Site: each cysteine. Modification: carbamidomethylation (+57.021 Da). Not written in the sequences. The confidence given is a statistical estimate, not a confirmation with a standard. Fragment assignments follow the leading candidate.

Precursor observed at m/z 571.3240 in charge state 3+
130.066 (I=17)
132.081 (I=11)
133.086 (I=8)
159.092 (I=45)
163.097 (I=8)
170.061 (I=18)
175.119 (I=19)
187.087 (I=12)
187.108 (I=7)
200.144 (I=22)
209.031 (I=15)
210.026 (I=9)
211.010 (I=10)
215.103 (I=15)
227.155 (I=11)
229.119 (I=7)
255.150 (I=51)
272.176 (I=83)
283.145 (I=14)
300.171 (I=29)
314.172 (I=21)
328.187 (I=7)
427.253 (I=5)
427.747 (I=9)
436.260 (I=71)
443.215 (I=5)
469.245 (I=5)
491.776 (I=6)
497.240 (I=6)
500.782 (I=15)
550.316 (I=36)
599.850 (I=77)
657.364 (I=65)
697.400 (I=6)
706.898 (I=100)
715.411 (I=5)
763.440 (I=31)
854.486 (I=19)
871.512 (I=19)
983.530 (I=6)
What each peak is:
y1 +R	175.119
y8	871.512
y8++	436.260
y9++ +E	500.782
y10++ +V	550.316
y11++ +V	599.850
y12++ +D	657.364
y13++ +V	706.898
y14++ +L	763.440
b2 +WL	300.171
y8-NH3	854.486
y8-H2O++	427.253
y8-NH3++	427.747
y9-NH3	983.530
y9-H2O++	491.776
a2	272.176
int. SV	187.108
int. VD	215.103
int. VE	229.119
int. VDV	314.172
int. LVD	328.187
int. DVVE	443.215
imm(W)	159.092
Proposed peptide: WLVDVVEPSGSVLRR (99%)
Theoretical neutral mass: 1710.9417 Da
Error: +4.9 ppm
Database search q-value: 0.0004
Species: Candidatus Nitrospira
Residues the ladder does not order: P8-R14

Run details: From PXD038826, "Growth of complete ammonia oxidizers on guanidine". The sample under study is from Candidatus Nitrospira inopinata. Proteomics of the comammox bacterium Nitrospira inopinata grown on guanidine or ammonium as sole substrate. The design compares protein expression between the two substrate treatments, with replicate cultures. Digested with trypsin. Mass spectrometer: Q Exactive HF. Fragmentation method: HCD.